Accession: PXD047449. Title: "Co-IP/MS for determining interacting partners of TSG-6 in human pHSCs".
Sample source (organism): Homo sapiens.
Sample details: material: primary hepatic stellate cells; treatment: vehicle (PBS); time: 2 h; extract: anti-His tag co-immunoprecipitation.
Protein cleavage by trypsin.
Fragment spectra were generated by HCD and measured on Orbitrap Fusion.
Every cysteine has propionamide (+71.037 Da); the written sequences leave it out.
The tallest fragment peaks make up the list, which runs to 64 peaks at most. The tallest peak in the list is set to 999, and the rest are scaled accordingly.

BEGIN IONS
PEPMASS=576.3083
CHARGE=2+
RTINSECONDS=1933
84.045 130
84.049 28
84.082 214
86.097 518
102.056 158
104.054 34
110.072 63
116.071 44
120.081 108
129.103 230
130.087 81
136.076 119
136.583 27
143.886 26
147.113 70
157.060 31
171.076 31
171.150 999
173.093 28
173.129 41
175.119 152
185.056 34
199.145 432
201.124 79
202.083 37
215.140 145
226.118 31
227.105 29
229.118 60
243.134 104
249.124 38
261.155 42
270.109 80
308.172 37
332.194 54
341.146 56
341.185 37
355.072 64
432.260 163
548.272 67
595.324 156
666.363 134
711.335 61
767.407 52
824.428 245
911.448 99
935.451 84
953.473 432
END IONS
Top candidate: VVEGTAYGLSR
Confidence in the match: 99%
Modified residues: none | Formula: C50H82N14O17 | Theoretical neutral mass: 1150.5982 Da | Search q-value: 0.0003 | Protein: Platelet-derived growth factor receptor alpha (PDGFRA, P16234) | Protein's organism: Homo sapiens
Fragment matches:
84.045	imm(E-H2O)
86.097	imm(L/I)
102.056	imm(E)
136.076	imm(Y)
171.150	a2
173.093	internal TA
173.129	internal LS-CO
175.119	y1
199.145	b2
201.124	internal LS
229.118	internal VE
432.260	y4
595.324	y5
666.363	y6
767.407	y7
824.428	y8
935.451	y9-H2O
953.473	y9